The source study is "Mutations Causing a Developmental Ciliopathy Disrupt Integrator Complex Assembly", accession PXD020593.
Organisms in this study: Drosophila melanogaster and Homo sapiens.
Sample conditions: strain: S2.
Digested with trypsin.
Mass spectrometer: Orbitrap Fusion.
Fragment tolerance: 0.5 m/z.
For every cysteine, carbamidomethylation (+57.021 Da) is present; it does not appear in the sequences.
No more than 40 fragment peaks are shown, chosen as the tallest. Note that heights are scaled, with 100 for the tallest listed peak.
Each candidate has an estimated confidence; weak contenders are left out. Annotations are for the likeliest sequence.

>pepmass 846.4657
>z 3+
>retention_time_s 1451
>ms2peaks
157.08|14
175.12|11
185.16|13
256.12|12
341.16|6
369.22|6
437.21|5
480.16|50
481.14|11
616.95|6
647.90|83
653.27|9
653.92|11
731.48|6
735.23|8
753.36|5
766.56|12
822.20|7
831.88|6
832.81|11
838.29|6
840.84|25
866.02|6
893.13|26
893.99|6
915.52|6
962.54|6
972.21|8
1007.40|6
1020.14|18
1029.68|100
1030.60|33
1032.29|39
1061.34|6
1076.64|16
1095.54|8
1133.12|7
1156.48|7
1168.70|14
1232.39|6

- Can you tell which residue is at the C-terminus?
  The residue is arginine (R).

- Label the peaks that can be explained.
  175.12 y1+ +R, 480.16 y4+ +MSS, 1232.39 y11+, 616.95 y11++, 893.13 y16++, 647.90 y17+++ +R, 185.16 b2+ +AI, 256.12 b3+ +A, 369.22 b4+ +L, 753.36 b7+ +LDR, 653.27 b12++, 766.56 b14++ +PE, 866.02 b16++ +AQ, 915.52 b17++ +V, 972.21 b18++ +I, 1029.68 b19++ +D, 341.16 a4+, 157.08 a2+ or y1-H2O+, 840.84 prec-H2O+++, 481.14 y4+ isotope

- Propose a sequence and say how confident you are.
  AIALLDRPVVTRPEAQVIDMSSR - 0.99

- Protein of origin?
  Cytokine-like nuclear factor N-PAC (Ndf, Q8T079, Drosophila melanogaster), residues 280 to 302.